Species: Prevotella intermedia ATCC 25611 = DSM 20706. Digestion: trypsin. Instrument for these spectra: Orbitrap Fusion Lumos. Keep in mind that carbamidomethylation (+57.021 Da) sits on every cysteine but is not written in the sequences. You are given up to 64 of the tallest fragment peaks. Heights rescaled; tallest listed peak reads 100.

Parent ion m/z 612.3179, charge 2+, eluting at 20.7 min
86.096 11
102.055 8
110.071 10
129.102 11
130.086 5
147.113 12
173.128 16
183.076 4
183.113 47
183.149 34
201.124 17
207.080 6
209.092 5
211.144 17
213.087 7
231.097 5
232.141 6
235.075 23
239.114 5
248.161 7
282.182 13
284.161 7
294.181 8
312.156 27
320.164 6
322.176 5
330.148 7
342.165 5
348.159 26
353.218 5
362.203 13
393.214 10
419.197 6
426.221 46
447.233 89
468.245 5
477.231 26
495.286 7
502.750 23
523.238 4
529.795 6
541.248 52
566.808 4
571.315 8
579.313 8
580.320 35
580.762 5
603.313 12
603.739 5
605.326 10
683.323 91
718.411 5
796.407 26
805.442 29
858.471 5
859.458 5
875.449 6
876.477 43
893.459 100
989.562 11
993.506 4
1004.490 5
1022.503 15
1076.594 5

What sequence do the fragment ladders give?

For the precursor at m/z 612.3179 in charge state 2+, the neutral mass is 1222.621 Da.

We read the y series from the C-terminus, starting from water plus a proton (19.018):
y1 147.113: +128.095 = K
y2 248.161: +101.048 = T
y3 362.203: +114.042 = N
y4 477.231: +115.028 = D
y5 605.326: +128.095 = K
y6 718.411: +113.085 = L/I
y7 805.442: +87.031 = S
y8 876.477: +71.035 = A
y9 989.562: +113.085 = L/I
y10 1076.594: +87.032 = S
Last y ion to whole peptide (MH+): 147.03 = M(+15.99)

The b series goes from the N-terminus, and its starting value is a proton (1.007):
b2 235.075: +234.068 = a gap, perhaps M(+15.99) + S
b3 348.159: +113.084 = L/I
b4 419.197: +71.038 = A

The peptide M(ox)SIASLKDNTK is the match, with a theoretical mass of 1222.623 Da. Note that the steps do not separate L from I.

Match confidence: 99%
Labelled peaks: 147.113 = y1, 248.161 = y2, 362.203 = y3, 477.231 = y4, 605.326 = y5, 718.411 = y6, 805.442 = y7, 876.477 = y8, 989.562 = y9, 495.286 = y9^2, 1076.594 = y10, 235.075 = b2, 348.159 = b3, 419.197 = b4, 129.102 = y1-H2O, 130.086 = y1-NH3, 858.471 = y8-H2O, 859.458 = y8-NH3, 529.795 = y10-H2O^2, 284.161 = b3-CH4SO, 330.148 = b3-H2O, 207.080 = a2, 320.164 = a3, 580.320 = precursor-CH4SO^2, 603.313 = precursor-H2O^2, 86.096 = immonium L/I